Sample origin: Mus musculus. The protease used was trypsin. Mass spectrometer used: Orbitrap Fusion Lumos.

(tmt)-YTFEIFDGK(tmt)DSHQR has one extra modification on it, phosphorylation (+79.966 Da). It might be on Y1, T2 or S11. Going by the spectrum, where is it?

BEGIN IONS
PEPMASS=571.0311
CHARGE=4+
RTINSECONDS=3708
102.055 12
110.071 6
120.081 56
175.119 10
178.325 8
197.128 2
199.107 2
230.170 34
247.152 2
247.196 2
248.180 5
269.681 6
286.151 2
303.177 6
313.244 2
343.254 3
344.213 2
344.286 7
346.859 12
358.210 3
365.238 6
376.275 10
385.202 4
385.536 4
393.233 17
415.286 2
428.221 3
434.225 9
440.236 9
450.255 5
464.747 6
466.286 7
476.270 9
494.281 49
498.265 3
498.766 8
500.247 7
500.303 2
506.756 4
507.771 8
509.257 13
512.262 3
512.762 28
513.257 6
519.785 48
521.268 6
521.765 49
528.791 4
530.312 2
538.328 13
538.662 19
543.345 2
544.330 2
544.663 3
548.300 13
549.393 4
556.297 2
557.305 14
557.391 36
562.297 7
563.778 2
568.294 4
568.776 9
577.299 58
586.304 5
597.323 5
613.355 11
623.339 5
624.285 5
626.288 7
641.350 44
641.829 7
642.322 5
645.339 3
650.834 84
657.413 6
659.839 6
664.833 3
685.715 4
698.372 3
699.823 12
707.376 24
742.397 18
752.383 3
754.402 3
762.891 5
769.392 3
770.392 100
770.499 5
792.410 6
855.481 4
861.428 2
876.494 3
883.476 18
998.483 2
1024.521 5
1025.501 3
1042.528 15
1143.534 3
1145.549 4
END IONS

Evidence: b2 at 494.281, b3 at 641.350 and b4 at 770.392. Fits S11. Does not fit T2. Modification at S11 explains b2 at 494.281, b3 at 641.350 and b4 at 770.392; modification at Y1 does not. The location is S11: (tmt)-YTFEIFDGK(tmt)DS(ph)HQR.

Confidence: 99%
Fragment ions:
  175.119 y1
  303.177 y2
  440.236 y3
  568.776 y7(2+)
  626.288 y8(2+)
  699.823 y9(2+)
  393.233 b1
  494.281 b2
  641.350 b3
  770.392 b4
  883.476 b5
  286.151 y2-NH3
  509.257 y4-H3PO4
  624.285 y5-H3PO4
  519.785 y7-H3PO4(2+)
  577.299 y8-H3PO4(2+)
  650.834 y9-H3PO4(2+)
  707.376 y10-H3PO4(2+)
  476.270 b2-H2O
  623.339 b3-H2O
  752.383 b4-H2O
  365.238 a1
  466.286 a2
  613.355 a3
  742.397 a4
  855.481 a5
  415.286 internal GK(tmt)
  530.312 internal DGK(tmt)
  645.339 internal DGK(tmt)D
  102.055 immonium E
  110.071 immonium H
  120.081 immonium F
  230.170 intact tag